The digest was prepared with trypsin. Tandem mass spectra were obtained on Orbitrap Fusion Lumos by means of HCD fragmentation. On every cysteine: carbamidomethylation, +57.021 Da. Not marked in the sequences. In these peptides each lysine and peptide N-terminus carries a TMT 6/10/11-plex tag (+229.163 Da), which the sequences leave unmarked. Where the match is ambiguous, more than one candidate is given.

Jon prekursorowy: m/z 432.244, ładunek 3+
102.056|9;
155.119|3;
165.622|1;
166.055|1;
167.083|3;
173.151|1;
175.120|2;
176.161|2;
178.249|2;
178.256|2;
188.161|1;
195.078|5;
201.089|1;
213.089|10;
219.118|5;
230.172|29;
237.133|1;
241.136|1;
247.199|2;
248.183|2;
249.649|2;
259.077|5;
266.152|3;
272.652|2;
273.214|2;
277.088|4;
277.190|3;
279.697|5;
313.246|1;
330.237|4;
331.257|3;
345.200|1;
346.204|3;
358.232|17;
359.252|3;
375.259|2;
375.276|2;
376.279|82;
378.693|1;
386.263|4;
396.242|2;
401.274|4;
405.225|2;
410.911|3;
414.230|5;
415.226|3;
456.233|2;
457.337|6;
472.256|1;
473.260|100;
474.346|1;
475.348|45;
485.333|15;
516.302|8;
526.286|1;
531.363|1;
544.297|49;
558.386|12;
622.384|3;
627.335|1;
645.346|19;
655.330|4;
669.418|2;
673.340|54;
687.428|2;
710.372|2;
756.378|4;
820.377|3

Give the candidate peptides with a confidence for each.
1. QDAEM(ox)VK [0.99]

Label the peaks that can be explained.
102.056 (imm E), 201.089 (internal AE), 230.172 (intact tag), 259.077 (internal EM(ox)-H2O), 277.088 (internal EM(ox)), 330.237 (a1), 358.232 (b1), 359.252 (y1-NH3), 376.279 (y1), 410.911 (precursor-CH4SO^3), 456.233 (b2-NH3), 457.337 (y2-H2O), 473.260 (b2), 475.348 (y2), 516.302 (a3), 526.286 (b3-H2O), 544.297 (b3), 558.386 (y3-CH4SO), 622.384 (y3), 645.346 (a4), 655.330 (b4-H2O), 673.340 (b4), 687.428 (y4-CH4SO), 756.378 (b5-CH4SO), 820.377 (b5)

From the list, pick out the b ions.
b1, b2, b3, b4 and b5.

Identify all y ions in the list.
y1, y2 and y3.

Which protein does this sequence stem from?
Probable glycine dehydrogenase (decarboxylating) subunit 2 (gcvPB, B8FT30), residues 453 to 459.

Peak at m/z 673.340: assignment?
The peak at m/z 673.340 belongs to b4, i.e. the first 4 residues (QDAE), charge 1+.